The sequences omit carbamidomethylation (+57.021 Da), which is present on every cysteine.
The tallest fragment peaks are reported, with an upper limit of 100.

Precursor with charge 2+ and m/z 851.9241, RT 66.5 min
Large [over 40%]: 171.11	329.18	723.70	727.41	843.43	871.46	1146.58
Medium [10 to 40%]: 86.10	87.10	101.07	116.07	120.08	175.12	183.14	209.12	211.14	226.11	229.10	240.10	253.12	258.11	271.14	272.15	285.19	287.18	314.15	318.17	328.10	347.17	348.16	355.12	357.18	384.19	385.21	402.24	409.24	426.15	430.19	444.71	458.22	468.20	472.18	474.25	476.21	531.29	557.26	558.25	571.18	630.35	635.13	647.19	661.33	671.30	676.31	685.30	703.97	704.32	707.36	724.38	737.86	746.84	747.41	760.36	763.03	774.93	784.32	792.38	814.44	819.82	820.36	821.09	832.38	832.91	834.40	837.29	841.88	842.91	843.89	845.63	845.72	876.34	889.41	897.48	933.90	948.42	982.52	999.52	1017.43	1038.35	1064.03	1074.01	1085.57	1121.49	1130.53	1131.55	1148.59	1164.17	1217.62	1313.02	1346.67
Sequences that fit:
  GEGIEAFQGSPVENLR: very strong, 99%
Elemental formula: C73H115N21O26; Theoretical neutral mass: 1701.8322 Da; Share of listed intensity explained: 29%; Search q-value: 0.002; Protein match: C4-dicarboxylate ABC transporter substrate-binding protein (imp, I3R8S8); Location: 124-139; Taxon: Haloferax mediterranei; Precursor neutral mass: 1701.834 Da; Residues the ladder does not order: G1-I4, N14-R16
Annotation: 727.41 = y6 | 871.46 = y8 | 1146.58 = y10 | 814.44 = y7 | 1217.62 = y11 | 1346.67 = y12 | 999.52 = y9 | 86.10 = imm L/I | 357.18 = b4 | 842.91 = prec-H2O(2+) | 557.26 = b6 | 120.08 = imm F | 832.38 = b8 | 402.24 = y3 | 630.35 = y5 | 476.21 = int(EAFQ) | 385.21 = y3-NH3 | 101.07 = imm Q | 704.32 = b7 | 531.29 = y4 | 889.41 = b9

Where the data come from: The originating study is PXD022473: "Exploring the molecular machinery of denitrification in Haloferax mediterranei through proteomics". The sample was sourced from Haloferax mediterranei ATCC 33500. The sample was digested using trypsin. Ions fragmented via CID.